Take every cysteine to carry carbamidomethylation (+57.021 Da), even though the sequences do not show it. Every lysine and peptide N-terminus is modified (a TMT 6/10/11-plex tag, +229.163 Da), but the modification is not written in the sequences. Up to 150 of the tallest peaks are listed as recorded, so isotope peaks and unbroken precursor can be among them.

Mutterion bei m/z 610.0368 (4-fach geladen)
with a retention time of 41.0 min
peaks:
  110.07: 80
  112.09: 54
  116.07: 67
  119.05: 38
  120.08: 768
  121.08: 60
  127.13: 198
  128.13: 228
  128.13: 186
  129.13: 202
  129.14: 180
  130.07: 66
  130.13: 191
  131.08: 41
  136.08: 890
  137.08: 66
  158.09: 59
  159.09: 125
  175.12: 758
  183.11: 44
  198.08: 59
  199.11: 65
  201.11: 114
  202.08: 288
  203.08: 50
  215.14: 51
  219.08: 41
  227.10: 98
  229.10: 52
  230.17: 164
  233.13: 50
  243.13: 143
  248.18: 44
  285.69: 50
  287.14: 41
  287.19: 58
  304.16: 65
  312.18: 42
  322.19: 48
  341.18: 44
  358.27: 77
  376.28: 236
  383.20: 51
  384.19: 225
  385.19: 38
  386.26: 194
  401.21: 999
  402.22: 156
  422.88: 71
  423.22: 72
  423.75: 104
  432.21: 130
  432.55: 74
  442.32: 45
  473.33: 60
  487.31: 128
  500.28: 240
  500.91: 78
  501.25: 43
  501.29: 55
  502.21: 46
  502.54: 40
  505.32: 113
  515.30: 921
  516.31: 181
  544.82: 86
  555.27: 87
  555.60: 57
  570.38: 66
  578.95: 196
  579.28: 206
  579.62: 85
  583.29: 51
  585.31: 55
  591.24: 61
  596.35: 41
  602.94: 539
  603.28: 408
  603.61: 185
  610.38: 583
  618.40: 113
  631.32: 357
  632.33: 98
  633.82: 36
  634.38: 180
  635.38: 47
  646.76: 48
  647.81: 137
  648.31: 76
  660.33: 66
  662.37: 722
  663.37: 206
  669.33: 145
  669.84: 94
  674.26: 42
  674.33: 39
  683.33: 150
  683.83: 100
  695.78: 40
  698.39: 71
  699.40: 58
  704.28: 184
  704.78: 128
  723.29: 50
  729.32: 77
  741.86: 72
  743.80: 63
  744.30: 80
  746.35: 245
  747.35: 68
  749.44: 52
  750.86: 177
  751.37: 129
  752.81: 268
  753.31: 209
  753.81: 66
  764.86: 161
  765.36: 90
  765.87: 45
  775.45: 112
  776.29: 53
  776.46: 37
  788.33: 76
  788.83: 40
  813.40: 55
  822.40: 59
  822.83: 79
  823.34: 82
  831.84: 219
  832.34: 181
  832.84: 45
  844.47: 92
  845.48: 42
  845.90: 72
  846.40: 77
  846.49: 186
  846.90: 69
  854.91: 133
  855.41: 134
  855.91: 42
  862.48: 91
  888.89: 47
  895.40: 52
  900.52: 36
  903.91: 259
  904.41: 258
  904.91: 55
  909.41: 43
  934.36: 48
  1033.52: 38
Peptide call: GVEFLSAPPEAYYDMVPER and a calcium ion in place of two protons (+37.947 Da), position not fixed by the fragments
Est. probability: 90%
Annotated peaks: 112.09 (imm R-NH3), 120.08 (imm F), 121.08 (imm F isotope), 127.13 (tag reporter), 128.13 (tag reporter), 128.13 (tag reporter), 129.13 (tag reporter), 129.14 (tag reporter), 130.13 (tag reporter), 136.08 (imm Y), 137.08 (imm Y isotope), 158.09 (y1-NH3+), 175.12 (y1+), 199.11 (internal-PE-CO), 201.11 (y3++), 227.10 (internal-PE), 230.17 (whole tag), 287.14 (y2-NH3+), 287.19 (b1+), 304.16 (y2+), 358.27 (a2+), 383.20 (y3-H2O+), 384.19 (y3-NH3+), 385.19 (y3-NH3+ isotope), 386.26 (b2+), 401.21 (y3+), 402.22 (y3+ isotope), 487.31 (a3+), 500.28 (y4+), 501.29 (y4+ isotope), 515.30 (b3+), 516.31 (b3+ isotope), 631.32 (y5+), 632.33 (y5+ isotope), 634.38 (a4+), 635.38 (a4+ isotope), 646.76 (y10-H2O++), 662.37 (b4+), 663.37 (b4+ isotope), 695.78 (y11-NH3++), 704.28 (y11++), 704.78 (y11++ isotope), 729.32 (y6-NH3+), 743.80 (y12-H2O++), 744.30 (y12-NH3++), 746.35 (y6+), 747.35 (y6+ isotope), 752.81 (y12++), 753.31 (y12++ isotope), 753.81 (y12++ 2nd isotope), 775.45 (b5+), 776.46 (b5+ isotope), 788.33 (y13++), 788.83 (y13++ isotope), 822.83 (y14-H2O++), 823.34 (y14-H2O++ isotope), 831.84 (y14++), 832.34 (y14++ isotope), 832.84 (y14++ 2nd isotope), 844.47 (b6-H2O+), 845.48 (b6-H2O+ isotope), 862.48 (b6+), 909.41 (y7+)

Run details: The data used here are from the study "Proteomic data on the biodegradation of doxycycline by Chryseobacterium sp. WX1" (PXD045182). This sample is of Chryseobacterium sp. P567 origin. Sample details: strain: WX1; material: cells; time: 24 h; medium: doxycycline degradation medium. Cleavage enzyme: trypsin. The measurements used Orbitrap Exploris 480 as the mass spectrometer and HCD for fragmentation.